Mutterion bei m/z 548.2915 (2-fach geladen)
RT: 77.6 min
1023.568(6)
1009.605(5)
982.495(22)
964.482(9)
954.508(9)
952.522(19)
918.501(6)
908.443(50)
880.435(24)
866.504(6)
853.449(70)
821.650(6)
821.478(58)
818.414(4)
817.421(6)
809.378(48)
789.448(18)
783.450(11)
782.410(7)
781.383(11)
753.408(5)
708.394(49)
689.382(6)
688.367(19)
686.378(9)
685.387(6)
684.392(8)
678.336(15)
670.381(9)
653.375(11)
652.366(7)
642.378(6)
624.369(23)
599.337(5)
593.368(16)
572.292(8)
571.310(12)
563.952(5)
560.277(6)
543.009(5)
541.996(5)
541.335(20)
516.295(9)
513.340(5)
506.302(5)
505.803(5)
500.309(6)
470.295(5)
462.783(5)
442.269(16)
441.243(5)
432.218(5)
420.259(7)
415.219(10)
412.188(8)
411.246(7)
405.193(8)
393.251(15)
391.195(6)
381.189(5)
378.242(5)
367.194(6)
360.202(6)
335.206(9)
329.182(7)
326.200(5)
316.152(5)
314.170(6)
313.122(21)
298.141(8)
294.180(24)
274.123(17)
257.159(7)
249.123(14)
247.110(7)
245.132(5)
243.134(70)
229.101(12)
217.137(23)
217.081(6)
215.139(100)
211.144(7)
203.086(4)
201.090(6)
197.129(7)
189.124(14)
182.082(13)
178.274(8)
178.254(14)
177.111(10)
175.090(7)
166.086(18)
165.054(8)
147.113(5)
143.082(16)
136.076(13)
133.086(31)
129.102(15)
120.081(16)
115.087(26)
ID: LEAEKLVM[Oxidation]F
Confidence: near certain
PTMs: oxidation on M8 | Theoretical neutral mass: 1094.5682 Da | Precursor mass error: +0.2 ppm | Share of listed intensity explained: 34% | Backbone bonds with an ion: 8 of 8 | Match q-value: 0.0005 | Source protein: Stearoyl-CoA desaturase (SCD, O00767) | Measured neutral mass: 1094.568 Da | Order not shown by the fragments: none
Peak labels:
mz,ion
215.139,a2
853.449,y7
243.134,b2
982.495,y8
313.122,y2
789.448,y7-CH4SO
166.086,y1
442.269,int AEKL
120.081,imm(F)
249.123,y2-CH4SO
571.310,b5
653.375,y5
783.450,b7
516.295,precursor-CH4SO^2+
964.482,y8-H2O
412.188,y3
684.392,b6
782.410,y6
329.182,int AEK
866.504,b8-CH4SO
314.170,b3
470.295,int EKLV

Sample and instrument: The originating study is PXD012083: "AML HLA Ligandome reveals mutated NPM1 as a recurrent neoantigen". The biological source of the sample is Homo sapiens. The study profiles HLA class I and class II (HLA-DR) ligandomes of primary acute myeloid leukemia tumor samples and two AML cell lines to look for endogenous neoantigens from recurrent shared mutations such as NPM1. Thirteen patient PBMC samples were each measured three times with complementary acquisition methods on an Orbitrap Elite, and the cell lines were measured on a Fusion Lumos. Sample conditions: clinical group: acute myeloid leukemia; extract: HLA-bound peptides (immunoprecipitation). Sample preparation did not include digestion with a protease. The experiment used HCD for fragmentation.